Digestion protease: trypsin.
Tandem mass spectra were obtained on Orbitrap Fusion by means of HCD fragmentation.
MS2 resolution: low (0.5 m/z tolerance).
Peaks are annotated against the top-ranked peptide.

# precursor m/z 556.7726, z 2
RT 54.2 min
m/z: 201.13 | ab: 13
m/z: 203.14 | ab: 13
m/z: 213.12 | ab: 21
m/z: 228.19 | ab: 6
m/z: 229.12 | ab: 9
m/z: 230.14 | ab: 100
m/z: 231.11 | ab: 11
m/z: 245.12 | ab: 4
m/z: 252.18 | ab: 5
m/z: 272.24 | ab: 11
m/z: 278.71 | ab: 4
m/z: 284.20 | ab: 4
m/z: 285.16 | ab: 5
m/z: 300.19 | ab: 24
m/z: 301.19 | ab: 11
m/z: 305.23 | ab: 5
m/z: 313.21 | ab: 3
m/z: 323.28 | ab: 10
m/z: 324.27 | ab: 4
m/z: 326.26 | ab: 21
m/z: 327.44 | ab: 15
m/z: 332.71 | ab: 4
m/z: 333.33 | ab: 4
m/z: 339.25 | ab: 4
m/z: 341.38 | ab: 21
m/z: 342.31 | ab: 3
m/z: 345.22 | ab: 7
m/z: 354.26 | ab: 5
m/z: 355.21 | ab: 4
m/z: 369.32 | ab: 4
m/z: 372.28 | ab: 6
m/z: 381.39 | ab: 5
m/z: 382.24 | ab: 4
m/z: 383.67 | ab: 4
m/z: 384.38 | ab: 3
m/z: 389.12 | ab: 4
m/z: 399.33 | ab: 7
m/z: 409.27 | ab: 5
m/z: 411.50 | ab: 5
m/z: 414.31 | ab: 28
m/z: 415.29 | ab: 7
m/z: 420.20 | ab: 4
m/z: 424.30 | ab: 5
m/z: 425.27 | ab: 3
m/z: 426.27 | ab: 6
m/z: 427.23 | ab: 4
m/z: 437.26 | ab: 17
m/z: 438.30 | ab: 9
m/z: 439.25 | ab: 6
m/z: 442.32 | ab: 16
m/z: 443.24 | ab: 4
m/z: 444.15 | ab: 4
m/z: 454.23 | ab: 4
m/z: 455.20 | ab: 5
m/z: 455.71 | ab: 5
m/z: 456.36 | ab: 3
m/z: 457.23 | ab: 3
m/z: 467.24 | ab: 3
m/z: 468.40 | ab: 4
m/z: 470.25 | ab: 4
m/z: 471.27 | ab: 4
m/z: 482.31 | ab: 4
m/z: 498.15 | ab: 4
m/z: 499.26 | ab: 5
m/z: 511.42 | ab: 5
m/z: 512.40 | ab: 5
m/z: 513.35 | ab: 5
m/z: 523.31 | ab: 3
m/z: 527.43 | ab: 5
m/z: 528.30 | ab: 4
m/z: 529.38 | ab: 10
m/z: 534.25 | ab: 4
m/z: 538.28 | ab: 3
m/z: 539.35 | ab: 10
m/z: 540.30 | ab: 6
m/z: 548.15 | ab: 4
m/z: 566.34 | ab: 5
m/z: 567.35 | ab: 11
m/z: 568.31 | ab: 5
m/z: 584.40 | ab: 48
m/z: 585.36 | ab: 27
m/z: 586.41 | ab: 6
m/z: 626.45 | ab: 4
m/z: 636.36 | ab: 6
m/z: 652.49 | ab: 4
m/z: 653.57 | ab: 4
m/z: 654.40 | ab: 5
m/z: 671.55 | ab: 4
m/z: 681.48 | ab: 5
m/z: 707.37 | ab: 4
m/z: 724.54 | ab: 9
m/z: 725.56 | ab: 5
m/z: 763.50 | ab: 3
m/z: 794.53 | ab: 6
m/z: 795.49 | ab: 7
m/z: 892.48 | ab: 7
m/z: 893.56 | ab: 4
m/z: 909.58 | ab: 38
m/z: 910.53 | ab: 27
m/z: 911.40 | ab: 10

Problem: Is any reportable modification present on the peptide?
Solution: No modification to report.

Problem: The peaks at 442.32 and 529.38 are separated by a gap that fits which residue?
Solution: The distance between the peaks is 87.06, which fits the residue mass of serine (S), 87.03.

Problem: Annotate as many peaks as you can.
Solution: y2 230.14, y3 345.22, y4 442.32, y5 529.38, b2 300.19, b3 414.31, b4 527.43, b5 584.40, y2-NH3 213.12, y4-H2O 424.30, y8-H2O 795.49, b5-H2O 566.34, b5-NH3 567.35, b6-NH3 654.40, a2 272.24, b3 M+1 415.29, y4 M+1 443.24

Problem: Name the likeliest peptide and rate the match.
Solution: IWNLGSPDPN [0.99]

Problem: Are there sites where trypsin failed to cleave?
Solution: Count: 0.

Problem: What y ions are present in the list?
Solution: y2, y3, y4 and y5.

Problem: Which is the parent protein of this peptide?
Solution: Coatomer subunit beta'-1 (At1g79990, Q9CAA0), residues 169 to 178 (shared; other genes: 10).